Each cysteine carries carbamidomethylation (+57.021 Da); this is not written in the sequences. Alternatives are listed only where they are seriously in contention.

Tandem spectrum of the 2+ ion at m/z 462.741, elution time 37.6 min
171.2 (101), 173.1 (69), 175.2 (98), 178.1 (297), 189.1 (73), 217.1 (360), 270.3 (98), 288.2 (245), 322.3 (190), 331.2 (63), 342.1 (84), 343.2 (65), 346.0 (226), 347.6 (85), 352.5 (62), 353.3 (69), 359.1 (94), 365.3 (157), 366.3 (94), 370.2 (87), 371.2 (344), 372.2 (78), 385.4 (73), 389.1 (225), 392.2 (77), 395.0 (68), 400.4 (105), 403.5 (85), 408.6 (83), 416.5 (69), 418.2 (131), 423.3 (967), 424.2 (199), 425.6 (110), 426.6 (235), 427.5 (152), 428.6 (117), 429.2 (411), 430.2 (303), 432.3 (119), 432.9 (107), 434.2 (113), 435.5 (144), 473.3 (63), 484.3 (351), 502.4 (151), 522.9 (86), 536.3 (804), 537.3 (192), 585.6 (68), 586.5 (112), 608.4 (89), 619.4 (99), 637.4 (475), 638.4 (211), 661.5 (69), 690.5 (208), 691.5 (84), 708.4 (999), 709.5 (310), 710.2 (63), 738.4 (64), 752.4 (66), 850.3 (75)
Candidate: TDATLTFR
Confidence: firm, 99%
Elemental formula: C40H65N11O14
Calculated monoisotopic mass: 923.4712 Da
Intensity explained: 54%
Bonds covered: 6 of 7
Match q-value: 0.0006
Protein's organism: Pseudomonas putida
Observed mass: 923.467 Da
Identified fragments: 175.2 (y1), 189.1 (a2), 217.1 (b2), 288.2 (b3), 322.3 (y2), 371.2 (b4-H2O), 389.1 (b4), 423.3 (y3), 424.2 (y3 iso1), 484.3 (b5-H2O), 502.4 (b5), 536.3 (y4), 537.3 (y4 iso1), 619.4 (y5-H2O), 637.4 (y5), 638.4 (y5 iso1), 708.4 (y6), 709.5 (y6 iso1)

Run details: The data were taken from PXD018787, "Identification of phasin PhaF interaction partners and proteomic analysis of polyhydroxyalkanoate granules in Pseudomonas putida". Source species: Pseudomonas putida KT2440. Pull-down eluates or isolated PHA granules run briefly on SDS-PAGE, two gel slices trypsin-digested; nanoLC on Acclaim PepMap C18 (110 min gradient), LTQ-Orbitrap Velos positive mode, top-15 CID. Experimental condition: strain: KT2440; material: PHA granules; medium: M63 nitrogen-limited minimal medium with 15 mM sodium octanoate; time: 24 hours; extract: sucrose gradient granule isolation. Protein cleavage by trypsin. These are CID spectra acquired on LTQ Orbitrap Velos. Expect fragment mass errors of up to 0.5 m/z.